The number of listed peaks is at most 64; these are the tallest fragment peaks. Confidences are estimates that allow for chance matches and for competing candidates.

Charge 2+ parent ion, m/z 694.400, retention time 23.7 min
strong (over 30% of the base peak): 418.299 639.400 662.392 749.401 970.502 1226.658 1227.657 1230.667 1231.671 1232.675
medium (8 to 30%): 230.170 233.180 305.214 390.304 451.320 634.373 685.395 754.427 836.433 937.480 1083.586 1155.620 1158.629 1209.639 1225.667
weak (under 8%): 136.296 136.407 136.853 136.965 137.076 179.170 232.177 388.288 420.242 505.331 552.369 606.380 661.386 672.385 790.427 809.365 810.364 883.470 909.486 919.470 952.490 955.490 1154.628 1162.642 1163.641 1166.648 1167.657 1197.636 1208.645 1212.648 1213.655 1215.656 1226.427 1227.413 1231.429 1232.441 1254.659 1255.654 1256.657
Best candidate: [+304.2071]-ISEDSTK[+304.2071] (confidence 99%)
Mods: a TMTpro tag on the N-terminus and a TMTpro tag on K7
Elemental formula: C47[13C]14H104N10[15N]4O21
Theoretical neutral mass: 1386.7852 Da
Explained intensity: 36%
Cleavages seen: 6 of 6
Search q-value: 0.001
Species: Mus musculus
Precursor neutral mass: 1386.785 Da
Stretches of unproven order: none
Fragment annotation: 305.214 [whole tag]; 390.304 [a1]; 418.299 [b1]; 451.320 [y1]; 505.331 [b2]; 552.369 [y2]; 606.380 [a3]; 634.373 [b3]; 639.400 [y3]; 685.395 [prec-H2O 2+]; 749.401 [b4]; 754.427 [y4]; 836.433 [b5]; 883.470 [y5]; 909.486 [a6]; 919.470 [b6-H2O]; 937.480 [b6]; 952.490 [y6-H2O]; 970.502 [y6]

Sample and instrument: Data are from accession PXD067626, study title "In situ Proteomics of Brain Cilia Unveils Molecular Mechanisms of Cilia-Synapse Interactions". This sample is of Mus musculus origin. Sample details: extract: streptavidin-enriched biotinylated proteins; fraction: fraction 4. Peptides were generated by digestion with trypsin. Fragmentation by HCD.